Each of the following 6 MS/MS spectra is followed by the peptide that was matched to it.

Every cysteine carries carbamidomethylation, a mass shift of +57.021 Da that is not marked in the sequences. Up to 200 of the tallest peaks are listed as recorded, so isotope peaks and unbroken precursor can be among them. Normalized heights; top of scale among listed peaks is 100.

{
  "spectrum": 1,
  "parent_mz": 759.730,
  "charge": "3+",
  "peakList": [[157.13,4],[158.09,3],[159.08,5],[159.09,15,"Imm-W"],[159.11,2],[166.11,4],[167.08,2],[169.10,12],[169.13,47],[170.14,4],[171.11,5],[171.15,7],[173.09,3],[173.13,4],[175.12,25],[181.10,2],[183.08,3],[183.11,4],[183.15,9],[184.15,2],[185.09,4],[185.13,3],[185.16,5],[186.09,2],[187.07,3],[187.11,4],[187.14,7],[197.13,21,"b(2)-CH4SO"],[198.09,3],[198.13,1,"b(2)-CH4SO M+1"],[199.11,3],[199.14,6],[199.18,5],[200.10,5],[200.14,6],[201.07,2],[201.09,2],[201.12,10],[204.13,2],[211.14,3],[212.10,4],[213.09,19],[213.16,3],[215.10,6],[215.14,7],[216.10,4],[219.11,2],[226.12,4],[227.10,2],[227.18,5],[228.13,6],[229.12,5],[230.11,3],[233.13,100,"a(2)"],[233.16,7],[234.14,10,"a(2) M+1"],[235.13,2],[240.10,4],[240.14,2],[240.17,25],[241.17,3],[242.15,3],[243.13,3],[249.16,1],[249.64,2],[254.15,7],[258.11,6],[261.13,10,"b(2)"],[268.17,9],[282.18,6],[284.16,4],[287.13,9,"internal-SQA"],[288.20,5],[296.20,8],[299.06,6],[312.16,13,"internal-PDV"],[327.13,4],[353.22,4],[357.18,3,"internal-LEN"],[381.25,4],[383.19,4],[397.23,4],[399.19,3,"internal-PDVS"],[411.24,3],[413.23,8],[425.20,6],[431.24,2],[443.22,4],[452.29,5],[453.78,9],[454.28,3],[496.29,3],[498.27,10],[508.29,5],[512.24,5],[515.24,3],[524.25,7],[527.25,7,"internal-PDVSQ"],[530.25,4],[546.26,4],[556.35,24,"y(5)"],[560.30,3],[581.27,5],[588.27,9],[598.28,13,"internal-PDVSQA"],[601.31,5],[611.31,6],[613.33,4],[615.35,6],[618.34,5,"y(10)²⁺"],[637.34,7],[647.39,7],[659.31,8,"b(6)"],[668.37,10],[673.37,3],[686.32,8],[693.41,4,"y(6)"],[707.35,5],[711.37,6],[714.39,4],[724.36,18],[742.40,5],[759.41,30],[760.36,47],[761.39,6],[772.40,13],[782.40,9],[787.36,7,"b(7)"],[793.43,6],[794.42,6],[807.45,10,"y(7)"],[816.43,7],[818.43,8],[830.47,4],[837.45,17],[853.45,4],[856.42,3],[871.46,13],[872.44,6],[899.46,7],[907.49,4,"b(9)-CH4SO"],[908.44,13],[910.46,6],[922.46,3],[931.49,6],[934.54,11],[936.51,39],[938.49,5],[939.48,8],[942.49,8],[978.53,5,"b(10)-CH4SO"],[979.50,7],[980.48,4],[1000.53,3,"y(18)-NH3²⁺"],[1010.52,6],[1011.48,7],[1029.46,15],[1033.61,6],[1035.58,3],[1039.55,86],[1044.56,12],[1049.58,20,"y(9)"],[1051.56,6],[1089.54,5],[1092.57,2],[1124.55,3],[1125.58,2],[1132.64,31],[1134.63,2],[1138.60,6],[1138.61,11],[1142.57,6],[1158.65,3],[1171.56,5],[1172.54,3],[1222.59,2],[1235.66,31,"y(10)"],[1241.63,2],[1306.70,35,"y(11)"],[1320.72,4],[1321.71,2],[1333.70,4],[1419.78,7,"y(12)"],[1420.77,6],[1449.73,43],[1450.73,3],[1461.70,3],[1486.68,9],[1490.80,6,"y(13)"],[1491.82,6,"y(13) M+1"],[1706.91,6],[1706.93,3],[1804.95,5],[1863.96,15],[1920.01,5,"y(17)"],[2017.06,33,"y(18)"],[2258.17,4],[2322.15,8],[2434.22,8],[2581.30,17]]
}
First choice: M[Oxidation]IPDVSQALAWLENHPQALK - confident, 99%
Formula: C102H161N27O30S
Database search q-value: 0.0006
Residues the ladder does not order: M1-I2, D4-S6, L12-E13, P16-K20

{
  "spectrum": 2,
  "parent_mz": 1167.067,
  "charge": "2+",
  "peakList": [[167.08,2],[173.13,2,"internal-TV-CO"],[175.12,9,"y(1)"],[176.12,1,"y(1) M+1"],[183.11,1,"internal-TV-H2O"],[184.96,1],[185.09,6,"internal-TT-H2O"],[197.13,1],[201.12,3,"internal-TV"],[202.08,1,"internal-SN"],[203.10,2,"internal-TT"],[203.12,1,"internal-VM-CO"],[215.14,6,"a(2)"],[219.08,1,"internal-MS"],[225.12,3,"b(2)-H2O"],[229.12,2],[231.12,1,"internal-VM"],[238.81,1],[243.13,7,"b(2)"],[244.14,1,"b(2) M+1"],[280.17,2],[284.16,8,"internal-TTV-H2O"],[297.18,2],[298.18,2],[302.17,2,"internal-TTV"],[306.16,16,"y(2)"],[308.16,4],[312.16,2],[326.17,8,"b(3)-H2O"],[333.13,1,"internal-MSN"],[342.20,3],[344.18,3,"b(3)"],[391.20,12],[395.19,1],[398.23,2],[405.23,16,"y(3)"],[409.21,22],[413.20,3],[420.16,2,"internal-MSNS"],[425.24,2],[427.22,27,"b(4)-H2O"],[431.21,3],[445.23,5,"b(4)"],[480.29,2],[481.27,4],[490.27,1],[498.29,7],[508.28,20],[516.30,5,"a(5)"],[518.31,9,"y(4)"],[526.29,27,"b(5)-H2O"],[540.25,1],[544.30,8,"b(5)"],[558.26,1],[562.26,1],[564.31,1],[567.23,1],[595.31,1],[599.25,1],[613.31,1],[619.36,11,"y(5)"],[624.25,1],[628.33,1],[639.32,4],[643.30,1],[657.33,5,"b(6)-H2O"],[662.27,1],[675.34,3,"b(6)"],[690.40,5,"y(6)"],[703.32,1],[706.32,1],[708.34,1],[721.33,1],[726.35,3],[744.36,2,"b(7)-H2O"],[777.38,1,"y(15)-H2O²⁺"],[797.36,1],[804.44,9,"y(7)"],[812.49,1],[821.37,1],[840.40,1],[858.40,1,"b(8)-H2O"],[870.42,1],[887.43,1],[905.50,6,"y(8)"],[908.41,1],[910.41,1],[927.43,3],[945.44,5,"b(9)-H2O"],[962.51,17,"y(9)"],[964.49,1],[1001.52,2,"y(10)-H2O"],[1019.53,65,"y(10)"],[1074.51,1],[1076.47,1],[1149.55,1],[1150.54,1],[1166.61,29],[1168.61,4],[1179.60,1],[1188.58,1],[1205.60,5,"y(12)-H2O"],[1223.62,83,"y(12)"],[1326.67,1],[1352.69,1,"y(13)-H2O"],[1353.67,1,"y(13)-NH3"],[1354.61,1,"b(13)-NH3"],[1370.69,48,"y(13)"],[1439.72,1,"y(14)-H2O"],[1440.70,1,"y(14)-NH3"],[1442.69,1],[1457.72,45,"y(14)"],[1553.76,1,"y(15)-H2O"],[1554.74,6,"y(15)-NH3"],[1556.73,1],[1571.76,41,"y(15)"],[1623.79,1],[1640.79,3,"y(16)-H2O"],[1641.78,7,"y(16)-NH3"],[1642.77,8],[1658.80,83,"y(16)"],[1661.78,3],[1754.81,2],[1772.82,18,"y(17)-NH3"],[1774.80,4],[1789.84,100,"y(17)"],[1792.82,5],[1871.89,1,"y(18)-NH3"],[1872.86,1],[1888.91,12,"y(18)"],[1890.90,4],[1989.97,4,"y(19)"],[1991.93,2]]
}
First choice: ELTTVMSNSFGFGGTNATLVMR - confident, 99%
Formula: C100H161N27O33S2
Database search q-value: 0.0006
Residues the ladder does not order: E1-L2, G11-F12

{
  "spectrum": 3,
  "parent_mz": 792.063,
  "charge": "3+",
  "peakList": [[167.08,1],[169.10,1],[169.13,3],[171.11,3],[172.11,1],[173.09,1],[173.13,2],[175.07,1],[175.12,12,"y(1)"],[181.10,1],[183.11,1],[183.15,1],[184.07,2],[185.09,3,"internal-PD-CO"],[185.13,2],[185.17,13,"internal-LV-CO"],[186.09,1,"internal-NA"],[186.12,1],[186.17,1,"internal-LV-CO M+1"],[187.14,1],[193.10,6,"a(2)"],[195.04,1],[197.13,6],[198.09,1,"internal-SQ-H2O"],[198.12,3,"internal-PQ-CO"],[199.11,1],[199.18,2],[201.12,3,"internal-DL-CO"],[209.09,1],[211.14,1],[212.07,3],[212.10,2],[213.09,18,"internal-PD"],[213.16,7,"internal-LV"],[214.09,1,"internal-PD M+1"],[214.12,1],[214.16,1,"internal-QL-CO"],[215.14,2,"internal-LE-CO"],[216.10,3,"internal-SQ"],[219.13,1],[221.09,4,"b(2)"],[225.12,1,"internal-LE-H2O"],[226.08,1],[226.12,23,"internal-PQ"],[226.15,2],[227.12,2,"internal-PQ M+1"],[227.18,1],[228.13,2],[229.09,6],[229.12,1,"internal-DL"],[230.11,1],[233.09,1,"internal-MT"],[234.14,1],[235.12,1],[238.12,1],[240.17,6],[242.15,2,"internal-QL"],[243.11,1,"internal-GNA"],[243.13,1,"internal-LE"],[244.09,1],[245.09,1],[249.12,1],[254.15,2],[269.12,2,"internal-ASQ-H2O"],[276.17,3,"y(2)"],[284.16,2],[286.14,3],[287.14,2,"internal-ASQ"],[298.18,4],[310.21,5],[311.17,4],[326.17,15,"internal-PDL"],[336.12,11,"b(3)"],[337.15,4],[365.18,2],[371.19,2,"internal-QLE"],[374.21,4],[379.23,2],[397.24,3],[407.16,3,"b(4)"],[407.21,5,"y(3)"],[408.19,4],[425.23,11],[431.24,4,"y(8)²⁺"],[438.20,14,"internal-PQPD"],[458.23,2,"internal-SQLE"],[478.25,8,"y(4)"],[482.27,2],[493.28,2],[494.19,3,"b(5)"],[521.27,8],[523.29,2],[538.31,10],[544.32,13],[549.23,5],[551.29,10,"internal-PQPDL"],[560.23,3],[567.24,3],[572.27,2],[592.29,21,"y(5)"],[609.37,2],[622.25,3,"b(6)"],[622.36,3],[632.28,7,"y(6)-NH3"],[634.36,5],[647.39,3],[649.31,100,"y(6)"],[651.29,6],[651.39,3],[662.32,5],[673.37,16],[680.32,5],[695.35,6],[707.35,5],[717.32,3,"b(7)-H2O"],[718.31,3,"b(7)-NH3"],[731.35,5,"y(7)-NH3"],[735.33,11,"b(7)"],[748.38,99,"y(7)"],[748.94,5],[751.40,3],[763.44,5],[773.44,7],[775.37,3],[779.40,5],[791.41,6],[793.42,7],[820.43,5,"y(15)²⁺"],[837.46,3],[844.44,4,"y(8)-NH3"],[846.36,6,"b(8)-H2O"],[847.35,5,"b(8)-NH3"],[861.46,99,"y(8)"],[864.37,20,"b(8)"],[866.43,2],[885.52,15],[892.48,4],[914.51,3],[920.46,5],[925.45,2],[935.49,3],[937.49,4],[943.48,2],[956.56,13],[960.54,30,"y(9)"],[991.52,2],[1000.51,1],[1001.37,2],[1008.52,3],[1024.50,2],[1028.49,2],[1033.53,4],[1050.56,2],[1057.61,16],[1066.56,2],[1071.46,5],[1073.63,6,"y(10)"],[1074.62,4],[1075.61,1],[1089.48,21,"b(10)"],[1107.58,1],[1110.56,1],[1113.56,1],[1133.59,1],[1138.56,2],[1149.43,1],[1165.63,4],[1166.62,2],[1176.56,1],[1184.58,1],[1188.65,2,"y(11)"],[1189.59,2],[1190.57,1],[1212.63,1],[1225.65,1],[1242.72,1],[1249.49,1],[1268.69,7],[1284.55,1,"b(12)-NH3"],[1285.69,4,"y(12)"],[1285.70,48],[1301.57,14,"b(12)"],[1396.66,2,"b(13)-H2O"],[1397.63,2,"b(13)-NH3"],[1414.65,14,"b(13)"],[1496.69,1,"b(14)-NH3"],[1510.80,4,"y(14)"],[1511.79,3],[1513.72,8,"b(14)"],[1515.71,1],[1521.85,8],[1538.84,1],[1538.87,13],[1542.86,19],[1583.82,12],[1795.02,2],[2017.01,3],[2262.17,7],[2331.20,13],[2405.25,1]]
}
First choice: GYDASQLEPQPDLVIVGNAMTR - confident, 99%
Formula: C102H164N28O35S
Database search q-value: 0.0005
Residues the ladder does not order: G1-Y2, P9-Q10

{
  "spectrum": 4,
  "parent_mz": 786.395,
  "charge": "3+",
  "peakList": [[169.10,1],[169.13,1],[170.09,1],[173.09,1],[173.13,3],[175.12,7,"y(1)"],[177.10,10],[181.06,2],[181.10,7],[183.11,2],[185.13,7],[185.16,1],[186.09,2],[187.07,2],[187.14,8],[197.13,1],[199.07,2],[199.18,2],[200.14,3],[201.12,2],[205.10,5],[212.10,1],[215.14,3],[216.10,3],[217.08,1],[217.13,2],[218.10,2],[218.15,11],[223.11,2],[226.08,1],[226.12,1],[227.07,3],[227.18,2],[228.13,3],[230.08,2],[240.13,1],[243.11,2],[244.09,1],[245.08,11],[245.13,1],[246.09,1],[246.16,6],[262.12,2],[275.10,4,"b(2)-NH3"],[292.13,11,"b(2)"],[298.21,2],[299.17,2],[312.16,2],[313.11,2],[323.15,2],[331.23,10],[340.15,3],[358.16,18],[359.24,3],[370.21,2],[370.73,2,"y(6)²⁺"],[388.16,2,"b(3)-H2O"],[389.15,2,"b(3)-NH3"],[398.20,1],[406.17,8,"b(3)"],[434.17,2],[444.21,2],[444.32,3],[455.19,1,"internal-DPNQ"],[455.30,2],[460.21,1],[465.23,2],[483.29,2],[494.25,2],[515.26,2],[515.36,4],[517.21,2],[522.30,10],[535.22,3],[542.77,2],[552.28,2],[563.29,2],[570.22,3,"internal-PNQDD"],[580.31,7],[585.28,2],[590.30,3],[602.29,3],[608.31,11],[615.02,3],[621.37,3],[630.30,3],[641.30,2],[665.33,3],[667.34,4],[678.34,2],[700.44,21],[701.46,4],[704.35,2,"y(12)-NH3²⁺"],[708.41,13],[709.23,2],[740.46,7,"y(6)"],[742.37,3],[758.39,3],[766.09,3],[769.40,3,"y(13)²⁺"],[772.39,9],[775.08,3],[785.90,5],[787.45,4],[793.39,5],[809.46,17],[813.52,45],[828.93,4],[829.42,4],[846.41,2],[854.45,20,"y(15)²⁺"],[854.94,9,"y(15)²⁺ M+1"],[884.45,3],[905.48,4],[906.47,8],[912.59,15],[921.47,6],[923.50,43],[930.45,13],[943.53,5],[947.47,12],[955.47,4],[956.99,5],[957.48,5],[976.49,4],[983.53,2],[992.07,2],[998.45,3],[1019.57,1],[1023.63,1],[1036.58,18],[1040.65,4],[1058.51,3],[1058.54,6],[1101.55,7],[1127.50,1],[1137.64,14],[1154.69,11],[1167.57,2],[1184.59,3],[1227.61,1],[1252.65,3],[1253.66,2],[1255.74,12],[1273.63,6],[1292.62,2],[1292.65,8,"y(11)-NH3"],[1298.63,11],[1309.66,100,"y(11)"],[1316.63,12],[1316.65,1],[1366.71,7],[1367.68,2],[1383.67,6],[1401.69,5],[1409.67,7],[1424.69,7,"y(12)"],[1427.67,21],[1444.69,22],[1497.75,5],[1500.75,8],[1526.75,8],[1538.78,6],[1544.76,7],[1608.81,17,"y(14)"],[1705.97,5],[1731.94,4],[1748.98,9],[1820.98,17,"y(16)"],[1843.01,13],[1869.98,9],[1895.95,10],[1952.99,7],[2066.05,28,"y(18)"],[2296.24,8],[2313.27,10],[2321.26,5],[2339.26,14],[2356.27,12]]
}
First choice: YQNMLVAIDPNQDDQPALRR - confident, 99%
Formula: C100H161N31O33S
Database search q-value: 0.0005
Residues the ladder does not order: Y1-Q2, P10-D14, Q15-R19

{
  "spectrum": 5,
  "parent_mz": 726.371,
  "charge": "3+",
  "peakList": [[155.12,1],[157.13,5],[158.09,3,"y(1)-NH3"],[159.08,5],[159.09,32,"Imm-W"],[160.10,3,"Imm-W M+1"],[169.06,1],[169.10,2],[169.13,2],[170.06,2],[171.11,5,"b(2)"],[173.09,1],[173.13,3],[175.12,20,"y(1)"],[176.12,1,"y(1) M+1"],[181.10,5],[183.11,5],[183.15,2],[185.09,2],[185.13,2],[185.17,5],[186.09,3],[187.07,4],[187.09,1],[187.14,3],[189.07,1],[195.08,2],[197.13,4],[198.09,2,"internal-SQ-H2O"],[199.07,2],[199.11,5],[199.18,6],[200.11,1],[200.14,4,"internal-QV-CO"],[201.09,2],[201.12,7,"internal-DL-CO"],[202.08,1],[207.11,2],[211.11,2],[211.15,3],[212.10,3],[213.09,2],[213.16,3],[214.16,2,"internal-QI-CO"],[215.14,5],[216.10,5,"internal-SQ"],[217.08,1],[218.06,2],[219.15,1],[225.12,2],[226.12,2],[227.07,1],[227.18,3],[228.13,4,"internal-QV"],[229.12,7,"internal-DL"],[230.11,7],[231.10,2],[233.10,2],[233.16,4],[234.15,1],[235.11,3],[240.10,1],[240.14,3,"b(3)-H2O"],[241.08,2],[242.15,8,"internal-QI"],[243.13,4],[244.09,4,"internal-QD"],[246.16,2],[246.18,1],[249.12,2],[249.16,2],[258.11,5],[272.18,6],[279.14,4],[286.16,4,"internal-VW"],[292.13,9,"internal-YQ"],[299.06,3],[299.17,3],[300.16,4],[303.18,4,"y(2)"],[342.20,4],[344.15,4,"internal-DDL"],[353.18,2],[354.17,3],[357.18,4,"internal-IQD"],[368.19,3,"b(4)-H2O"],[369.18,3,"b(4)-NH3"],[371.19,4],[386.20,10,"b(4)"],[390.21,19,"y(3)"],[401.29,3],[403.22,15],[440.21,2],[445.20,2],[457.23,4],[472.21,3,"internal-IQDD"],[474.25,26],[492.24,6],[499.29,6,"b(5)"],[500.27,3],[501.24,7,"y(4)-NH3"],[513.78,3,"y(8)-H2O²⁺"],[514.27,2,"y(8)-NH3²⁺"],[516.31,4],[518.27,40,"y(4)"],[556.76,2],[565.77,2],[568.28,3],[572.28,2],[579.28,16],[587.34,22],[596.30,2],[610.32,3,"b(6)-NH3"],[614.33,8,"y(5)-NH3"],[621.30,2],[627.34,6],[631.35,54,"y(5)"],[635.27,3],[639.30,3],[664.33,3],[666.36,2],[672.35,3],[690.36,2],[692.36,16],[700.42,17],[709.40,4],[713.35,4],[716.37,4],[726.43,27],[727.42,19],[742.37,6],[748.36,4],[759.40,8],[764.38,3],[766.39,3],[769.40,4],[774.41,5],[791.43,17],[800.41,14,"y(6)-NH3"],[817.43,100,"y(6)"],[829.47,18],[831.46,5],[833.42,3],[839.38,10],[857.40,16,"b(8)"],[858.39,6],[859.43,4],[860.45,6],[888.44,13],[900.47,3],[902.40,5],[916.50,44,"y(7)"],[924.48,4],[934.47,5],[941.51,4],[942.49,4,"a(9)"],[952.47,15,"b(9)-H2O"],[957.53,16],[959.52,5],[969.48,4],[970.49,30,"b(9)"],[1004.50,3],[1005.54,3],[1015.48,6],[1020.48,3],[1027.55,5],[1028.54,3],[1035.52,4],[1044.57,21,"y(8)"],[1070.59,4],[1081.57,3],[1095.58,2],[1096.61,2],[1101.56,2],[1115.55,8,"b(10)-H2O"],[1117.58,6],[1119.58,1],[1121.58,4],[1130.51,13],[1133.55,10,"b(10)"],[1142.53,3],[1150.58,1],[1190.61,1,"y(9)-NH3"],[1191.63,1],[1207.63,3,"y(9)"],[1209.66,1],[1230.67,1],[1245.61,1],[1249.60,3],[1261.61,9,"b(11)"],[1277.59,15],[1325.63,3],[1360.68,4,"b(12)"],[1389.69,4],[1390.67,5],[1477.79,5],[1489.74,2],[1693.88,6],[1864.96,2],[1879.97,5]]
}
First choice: IGSQIQDDLYQVWLQSQR - confident, 99%
Formula: C96H149N27O31
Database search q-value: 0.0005
Residues the ladder does not order: I1-G2, S3-Q4, Q6-D8

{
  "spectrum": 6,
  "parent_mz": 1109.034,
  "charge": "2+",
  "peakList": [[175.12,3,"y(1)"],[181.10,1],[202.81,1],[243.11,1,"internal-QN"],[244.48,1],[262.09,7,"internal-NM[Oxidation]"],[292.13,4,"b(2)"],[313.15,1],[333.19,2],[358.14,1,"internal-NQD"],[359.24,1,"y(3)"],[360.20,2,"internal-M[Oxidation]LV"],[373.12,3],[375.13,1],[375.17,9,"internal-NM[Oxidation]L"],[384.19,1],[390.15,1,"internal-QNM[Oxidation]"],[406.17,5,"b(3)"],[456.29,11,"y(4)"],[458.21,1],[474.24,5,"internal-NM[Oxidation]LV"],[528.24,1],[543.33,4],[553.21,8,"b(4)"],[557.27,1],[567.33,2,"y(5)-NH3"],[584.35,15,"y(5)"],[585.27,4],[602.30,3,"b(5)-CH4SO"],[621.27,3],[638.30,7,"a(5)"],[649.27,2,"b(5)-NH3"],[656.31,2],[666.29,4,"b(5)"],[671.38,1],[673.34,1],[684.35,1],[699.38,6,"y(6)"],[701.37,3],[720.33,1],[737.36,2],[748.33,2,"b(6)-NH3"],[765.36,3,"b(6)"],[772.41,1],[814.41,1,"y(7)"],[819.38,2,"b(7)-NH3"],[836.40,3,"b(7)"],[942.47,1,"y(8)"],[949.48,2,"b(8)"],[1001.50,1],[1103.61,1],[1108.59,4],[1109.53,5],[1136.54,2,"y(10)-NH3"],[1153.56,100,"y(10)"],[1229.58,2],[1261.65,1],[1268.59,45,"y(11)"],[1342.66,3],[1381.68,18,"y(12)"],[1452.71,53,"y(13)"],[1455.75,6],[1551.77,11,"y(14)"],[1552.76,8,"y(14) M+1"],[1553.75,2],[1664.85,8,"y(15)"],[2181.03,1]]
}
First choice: YQNM[Oxidation]LVAIDPNQDDQPALR - confident, 99%
Formula: C94H149N27O33S
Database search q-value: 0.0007
Residues the ladder does not order: Y1-Q2, P10-N11, A17-L18

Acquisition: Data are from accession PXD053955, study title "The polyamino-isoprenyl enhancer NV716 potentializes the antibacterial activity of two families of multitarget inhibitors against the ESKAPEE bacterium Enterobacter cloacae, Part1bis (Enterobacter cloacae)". Material from Enterobacter cloacae was analysed. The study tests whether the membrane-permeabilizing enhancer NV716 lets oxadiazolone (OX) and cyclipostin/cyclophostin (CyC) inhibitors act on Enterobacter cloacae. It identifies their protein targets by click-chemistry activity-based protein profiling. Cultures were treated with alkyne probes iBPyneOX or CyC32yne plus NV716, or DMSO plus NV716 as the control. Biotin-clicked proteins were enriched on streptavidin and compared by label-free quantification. The digesting enzyme was trypsin. Analysis was carried out on Q Exactive Plus. Multiply charged fragments may be listed at their singly charged m/z, since the data were charge-deconvoluted.